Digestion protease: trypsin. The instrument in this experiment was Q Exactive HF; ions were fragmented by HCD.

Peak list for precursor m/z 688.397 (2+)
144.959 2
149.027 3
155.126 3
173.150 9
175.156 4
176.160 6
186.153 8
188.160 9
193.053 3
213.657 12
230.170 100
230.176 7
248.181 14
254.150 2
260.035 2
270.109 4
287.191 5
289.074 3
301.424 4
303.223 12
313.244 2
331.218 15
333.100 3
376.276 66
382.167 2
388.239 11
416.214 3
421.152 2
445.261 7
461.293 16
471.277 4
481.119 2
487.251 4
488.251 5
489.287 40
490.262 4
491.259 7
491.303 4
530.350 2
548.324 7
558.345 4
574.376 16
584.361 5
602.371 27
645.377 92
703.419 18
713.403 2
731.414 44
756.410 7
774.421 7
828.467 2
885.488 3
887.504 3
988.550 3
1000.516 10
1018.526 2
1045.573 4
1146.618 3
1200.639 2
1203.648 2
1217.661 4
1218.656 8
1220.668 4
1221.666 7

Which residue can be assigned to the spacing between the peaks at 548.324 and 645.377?
The separation is 97.053, consistent with proline (P) at residue mass 97.053.

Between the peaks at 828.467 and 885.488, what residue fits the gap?
For a gap of 57.021, the match is glycine (G), with residue mass 57.021.

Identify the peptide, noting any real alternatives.
#1 (tmt)-TGTLEPGDK(tmt) (0.99)

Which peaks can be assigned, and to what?
intact tag	230.170
PGD internal	270.109
a(1)	303.223
b(1)	331.218
y(1)	376.276
b(2)	388.239
a(3)	461.293
b(3)-H2O	471.277
b(3)	489.287
y(2)	491.303
y(3)	548.324
a(4)	574.376
b(4)-H2O	584.361
b(4)	602.371
y(4)	645.377
a(5)	703.419
b(5)-H2O	713.403
b(5)	731.414
y(5)-H2O	756.410
y(5)	774.421
b(6)	828.467
b(7)	885.488
y(6)	887.504
y(7)	988.550
b(8)	1000.516
y(8)	1045.573

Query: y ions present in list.
y1, y2, y3, y4, y5, y6, y7 and y8.

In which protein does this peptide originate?
Glutamate receptor interacting protein 2 (Grip2, G3XA20), residues 599 to 607.

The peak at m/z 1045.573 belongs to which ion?
m/z 1045.573 corresponds to y(8), i.e. the last 8 residues (GTLEPGDK), charge 1+.

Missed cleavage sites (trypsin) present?
It has none.